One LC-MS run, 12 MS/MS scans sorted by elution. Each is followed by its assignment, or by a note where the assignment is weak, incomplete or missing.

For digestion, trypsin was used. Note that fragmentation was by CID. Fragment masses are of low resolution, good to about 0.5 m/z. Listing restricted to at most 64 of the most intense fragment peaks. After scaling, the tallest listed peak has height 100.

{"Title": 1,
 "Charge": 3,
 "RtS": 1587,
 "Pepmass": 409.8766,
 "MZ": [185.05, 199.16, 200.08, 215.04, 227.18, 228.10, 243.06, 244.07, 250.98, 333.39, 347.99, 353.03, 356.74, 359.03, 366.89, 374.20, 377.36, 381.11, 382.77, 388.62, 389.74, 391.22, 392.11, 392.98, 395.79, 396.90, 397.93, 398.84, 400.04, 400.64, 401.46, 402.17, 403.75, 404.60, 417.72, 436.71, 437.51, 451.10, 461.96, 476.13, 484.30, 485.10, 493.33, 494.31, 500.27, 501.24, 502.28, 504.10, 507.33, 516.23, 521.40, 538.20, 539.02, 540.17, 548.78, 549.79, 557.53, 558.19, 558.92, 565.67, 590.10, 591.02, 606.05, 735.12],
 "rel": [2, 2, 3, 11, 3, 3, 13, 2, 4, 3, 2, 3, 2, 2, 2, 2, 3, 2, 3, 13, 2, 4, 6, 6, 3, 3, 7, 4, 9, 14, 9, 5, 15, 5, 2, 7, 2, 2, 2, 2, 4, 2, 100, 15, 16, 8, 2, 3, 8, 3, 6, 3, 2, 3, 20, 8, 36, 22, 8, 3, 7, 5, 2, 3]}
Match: IELHEGNM[Oxidation]LR
How sure: doubtful, 35%
Lower-ranked matches: something unlisted (leaning, 65%)
Marked peaks: a2 215.04 | b2 243.06 | b7-H2O++ or b7-NH3++ 388.62 | b4 or y8++ 493.33 | y9-H2O++ 548.78 | y9++ 557.53

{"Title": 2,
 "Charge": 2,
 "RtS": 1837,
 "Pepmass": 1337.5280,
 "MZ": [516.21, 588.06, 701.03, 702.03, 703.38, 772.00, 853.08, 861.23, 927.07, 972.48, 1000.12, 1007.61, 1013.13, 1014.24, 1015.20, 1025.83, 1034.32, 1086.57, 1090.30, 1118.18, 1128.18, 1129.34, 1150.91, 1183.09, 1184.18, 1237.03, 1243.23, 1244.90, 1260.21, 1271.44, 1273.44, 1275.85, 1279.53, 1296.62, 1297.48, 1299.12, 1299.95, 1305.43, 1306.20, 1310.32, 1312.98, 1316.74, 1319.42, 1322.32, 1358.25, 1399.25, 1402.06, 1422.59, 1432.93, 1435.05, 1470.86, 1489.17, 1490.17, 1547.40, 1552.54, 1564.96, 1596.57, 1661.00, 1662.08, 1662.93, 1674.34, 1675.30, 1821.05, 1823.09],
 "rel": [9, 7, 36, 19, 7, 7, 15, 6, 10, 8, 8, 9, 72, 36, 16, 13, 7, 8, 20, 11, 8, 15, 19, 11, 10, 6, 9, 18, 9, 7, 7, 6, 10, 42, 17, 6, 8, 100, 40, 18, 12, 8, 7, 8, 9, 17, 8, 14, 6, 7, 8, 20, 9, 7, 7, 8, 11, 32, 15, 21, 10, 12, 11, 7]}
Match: M[Oxidation]YQGGAGGDM[Oxidation]GGAMDDDGPSAGGASGAGPK
How sure: leaning, 80%
Lower-ranked matches: M[Oxidation]YQGGAGGDMGGAM[Oxidation]DDDGPSAGGASGAGPK (doubtful, 10%)
Same sequence; the site is what is uncertain.
Marked peaks under the best match: y6 516.21 | y9 701.03 | y9 13C 702.03 | y10 772.00 | b9 853.08 | b10 1000.12 | y13 1013.13 | y13 13C 1014.24 | y24++ 1025.83 | y27++ 1118.18 | y14 1128.18 | y15 1243.23 | b14-NH3 1299.12 | y16 1358.25 | y17 1489.17 | y17 13C 1490.17 | y20 1674.34 | y20 13C 1675.30

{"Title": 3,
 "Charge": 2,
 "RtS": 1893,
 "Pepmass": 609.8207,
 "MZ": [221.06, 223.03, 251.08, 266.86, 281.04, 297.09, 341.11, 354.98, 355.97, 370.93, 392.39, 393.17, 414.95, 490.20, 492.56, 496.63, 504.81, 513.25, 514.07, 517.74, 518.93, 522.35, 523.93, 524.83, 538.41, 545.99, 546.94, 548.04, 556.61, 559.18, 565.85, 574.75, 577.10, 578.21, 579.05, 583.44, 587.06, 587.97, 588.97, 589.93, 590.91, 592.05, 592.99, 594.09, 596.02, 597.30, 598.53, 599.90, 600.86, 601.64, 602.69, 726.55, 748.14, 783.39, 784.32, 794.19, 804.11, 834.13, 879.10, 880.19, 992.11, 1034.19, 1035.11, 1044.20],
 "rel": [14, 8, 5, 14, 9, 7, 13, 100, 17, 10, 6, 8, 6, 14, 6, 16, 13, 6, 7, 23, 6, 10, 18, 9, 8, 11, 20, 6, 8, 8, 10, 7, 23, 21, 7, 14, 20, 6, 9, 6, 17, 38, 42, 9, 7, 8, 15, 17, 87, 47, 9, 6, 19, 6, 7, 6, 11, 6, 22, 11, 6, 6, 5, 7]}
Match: AITENTVTDVR
How sure: doubtful, 35%
Lower-ranked matches: something unlisted (leaning, 65%)
Marked peaks: y4 490.20 | y9++ 517.74 | precursor-H2O++ 600.86

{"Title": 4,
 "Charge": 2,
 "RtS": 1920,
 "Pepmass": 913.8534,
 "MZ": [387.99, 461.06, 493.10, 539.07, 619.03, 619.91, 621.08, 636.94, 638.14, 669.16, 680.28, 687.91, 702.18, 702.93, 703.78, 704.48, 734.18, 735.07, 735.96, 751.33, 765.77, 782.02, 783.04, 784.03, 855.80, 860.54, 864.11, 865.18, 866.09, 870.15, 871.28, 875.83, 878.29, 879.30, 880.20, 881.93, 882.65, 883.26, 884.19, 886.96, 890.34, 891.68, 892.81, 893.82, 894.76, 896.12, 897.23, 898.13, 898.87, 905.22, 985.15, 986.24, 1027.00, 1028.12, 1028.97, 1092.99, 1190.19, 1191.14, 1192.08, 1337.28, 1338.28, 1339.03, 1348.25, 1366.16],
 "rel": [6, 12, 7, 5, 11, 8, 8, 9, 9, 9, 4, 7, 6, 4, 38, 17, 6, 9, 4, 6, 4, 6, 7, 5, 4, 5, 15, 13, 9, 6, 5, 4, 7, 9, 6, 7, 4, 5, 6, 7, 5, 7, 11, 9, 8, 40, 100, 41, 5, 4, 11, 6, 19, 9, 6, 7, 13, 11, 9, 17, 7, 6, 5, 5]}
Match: ETENYYYENC[Carbamidomethyl]PGC[Carbamidomethyl]K
How sure: fairly confident, 95%
Elemental formula: C77H107N19O29S2
Precursor error: -0.1 ppm
Marked peaks: y4 461.06 | b5-H2O 619.03 | y5 621.08 | b5 636.94 | y11++ 734.18 | y6 735.07 | y6 13C 735.96 | b6-H2O 782.02 | b6-NH3 783.04 | y7 864.11 | y9 1190.19 | y9 13C 1191.14 | b10-H2O 1348.25 | b10 1366.16

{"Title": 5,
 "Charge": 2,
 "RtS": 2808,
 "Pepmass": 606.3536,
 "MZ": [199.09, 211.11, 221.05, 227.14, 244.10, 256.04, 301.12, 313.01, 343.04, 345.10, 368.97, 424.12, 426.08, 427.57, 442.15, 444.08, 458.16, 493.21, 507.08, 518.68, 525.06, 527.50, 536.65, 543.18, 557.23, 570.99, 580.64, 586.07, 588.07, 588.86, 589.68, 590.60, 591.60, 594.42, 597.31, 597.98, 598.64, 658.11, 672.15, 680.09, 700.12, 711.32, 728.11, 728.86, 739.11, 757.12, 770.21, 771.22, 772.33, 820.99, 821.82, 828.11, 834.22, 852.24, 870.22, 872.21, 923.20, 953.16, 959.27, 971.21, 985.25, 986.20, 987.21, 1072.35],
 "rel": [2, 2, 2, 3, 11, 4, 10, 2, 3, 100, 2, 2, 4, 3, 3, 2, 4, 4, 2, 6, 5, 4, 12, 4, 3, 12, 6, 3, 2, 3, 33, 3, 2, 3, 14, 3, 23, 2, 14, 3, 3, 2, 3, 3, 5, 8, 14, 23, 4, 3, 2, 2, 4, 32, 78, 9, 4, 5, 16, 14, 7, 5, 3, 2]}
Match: not identified

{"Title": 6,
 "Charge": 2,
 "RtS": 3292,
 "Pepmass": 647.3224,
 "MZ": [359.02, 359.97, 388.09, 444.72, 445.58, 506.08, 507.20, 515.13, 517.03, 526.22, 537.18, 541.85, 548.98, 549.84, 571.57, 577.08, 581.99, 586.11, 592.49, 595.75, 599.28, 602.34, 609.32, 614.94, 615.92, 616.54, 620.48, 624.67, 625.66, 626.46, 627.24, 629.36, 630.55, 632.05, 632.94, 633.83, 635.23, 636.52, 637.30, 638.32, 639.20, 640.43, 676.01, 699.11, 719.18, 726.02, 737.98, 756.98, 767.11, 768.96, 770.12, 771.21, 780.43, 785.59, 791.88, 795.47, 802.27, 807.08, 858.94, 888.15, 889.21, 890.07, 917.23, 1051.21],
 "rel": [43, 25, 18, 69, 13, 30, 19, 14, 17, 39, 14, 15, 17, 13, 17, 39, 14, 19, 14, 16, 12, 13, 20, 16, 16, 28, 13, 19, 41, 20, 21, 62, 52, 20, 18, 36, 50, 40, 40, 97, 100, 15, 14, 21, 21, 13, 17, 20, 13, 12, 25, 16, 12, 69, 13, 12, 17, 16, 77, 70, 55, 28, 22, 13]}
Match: ELYPDVAFPDK
How sure: fairly confident, 95%
Elemental formula: C61H88N12O19
Precursor error: +1.1 ppm
Marked peaks: y3 359.02 | b3-H2O 388.09 | y8++ 444.72 | y4 506.08 | y9++ 526.22 | y5 577.08 | precursor-H2O++ 638.32 | y6 676.01 | b6-H2O 699.11 | b7-H2O 770.12 | y8 888.15 | b8-H2O 917.23 | y9 1051.21

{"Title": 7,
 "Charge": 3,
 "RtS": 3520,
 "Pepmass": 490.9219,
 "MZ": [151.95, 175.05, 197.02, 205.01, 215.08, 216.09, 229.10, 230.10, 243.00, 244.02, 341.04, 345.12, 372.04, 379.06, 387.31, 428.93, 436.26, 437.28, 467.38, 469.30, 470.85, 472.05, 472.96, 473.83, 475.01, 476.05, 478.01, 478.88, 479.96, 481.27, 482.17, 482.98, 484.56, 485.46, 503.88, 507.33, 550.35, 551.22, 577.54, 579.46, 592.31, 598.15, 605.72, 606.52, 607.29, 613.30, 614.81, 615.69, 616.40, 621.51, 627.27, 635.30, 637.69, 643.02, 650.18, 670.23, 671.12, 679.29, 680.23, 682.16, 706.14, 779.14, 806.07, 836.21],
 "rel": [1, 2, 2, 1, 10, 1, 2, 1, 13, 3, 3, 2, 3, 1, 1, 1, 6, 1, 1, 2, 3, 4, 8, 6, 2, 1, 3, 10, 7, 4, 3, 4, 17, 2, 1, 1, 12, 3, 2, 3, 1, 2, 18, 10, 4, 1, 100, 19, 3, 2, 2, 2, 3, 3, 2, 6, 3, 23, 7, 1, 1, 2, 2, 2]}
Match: unidentified

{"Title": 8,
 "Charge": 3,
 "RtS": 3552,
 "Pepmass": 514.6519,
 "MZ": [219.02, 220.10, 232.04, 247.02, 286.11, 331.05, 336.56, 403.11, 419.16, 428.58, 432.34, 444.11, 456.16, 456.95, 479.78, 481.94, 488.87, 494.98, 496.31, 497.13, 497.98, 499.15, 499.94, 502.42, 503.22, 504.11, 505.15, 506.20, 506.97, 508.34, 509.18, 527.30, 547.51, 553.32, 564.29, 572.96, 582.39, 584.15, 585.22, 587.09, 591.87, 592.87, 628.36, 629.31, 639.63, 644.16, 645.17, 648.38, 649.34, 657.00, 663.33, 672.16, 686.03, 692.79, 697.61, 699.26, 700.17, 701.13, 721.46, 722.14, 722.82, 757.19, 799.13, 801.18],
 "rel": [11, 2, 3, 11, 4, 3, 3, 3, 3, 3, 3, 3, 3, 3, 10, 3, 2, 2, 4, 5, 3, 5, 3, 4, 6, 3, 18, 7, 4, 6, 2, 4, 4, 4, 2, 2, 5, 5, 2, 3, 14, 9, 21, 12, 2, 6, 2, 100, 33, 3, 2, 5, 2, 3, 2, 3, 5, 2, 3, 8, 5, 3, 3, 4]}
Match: no reliable match

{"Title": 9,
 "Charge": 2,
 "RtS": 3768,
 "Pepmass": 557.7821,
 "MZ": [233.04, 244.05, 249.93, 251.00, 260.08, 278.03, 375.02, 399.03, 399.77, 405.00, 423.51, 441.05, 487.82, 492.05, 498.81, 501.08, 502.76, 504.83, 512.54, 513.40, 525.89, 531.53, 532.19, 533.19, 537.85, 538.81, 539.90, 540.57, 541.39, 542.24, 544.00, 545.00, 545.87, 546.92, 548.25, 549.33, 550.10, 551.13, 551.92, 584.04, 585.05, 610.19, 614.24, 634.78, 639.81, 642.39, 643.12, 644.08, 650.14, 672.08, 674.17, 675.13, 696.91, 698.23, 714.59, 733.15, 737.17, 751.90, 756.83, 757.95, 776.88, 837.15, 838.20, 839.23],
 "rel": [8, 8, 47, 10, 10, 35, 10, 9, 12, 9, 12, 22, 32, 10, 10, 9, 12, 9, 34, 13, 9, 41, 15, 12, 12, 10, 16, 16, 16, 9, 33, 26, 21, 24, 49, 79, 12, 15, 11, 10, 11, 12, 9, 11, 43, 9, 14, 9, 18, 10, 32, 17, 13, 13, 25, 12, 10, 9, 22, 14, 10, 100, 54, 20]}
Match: NYYWLDLK
How sure: leaning, 75%
Lower-ranked matches: something unlisted (doubtful, 25%)
Marked peaks: a2 249.93 | y2 260.08 | b2 278.03 | y3 375.02 | b3 441.05 | y4 487.82 | y5 674.17 | y5 13C 675.13 | y6 837.15 | y6 13C 838.20

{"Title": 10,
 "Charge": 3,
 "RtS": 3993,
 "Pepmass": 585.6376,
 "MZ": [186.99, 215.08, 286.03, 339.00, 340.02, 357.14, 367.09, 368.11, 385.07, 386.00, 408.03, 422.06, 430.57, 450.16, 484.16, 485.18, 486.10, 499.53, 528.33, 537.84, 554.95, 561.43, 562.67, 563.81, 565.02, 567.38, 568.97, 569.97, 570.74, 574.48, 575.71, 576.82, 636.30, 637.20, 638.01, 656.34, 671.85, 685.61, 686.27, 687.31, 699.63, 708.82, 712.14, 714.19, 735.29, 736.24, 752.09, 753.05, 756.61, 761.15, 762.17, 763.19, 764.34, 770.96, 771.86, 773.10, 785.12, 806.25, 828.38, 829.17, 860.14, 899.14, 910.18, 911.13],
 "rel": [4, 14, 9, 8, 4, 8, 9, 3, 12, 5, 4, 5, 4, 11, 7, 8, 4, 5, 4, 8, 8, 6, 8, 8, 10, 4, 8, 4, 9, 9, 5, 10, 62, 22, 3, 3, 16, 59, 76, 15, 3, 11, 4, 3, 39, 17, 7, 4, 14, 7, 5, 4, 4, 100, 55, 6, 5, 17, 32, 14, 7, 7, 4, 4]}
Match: none found

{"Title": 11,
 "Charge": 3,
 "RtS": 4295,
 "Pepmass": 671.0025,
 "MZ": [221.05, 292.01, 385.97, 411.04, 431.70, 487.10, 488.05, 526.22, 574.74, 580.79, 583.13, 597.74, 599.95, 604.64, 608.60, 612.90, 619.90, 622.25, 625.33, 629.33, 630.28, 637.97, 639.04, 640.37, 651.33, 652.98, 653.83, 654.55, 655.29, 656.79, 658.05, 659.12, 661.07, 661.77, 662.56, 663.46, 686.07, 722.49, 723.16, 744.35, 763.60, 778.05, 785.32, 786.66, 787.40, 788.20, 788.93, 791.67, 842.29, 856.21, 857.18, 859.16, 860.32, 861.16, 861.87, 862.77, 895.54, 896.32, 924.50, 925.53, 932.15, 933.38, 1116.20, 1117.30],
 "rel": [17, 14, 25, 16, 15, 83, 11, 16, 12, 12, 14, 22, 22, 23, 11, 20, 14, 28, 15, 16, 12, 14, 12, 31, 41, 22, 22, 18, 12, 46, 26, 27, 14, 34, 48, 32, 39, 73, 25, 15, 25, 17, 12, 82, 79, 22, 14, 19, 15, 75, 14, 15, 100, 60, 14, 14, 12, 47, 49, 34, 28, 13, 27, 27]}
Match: YGAFEINDTDVFILTHR
How sure: fairly confident, 95%
Elemental formula: C92H135N23O28
Precursor error: +0.5 ppm
Marked peaks: b2 221.05 | b3 292.01 | y4 526.22 | y12++ 722.49 | y6 786.66 | y13++ 787.40 | y14++ 860.32 | y15++ 896.32 | y16++ 924.50

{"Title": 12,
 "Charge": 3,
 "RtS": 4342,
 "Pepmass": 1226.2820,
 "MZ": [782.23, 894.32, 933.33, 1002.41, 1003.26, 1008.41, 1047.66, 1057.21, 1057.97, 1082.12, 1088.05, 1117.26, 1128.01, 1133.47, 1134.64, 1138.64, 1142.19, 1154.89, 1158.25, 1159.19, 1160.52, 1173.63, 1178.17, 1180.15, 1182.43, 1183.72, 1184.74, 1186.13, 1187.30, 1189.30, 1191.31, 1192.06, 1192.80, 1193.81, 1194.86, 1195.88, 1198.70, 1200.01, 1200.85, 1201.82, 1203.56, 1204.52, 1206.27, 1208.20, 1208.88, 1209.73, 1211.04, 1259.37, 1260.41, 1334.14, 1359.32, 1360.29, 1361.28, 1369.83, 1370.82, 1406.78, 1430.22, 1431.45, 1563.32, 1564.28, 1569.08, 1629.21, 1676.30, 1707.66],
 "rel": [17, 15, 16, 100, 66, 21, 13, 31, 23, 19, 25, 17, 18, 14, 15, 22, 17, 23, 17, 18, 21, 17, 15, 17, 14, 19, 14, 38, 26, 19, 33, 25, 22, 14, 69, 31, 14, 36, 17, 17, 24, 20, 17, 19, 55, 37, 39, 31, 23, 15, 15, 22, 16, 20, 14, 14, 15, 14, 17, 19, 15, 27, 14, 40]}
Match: unknown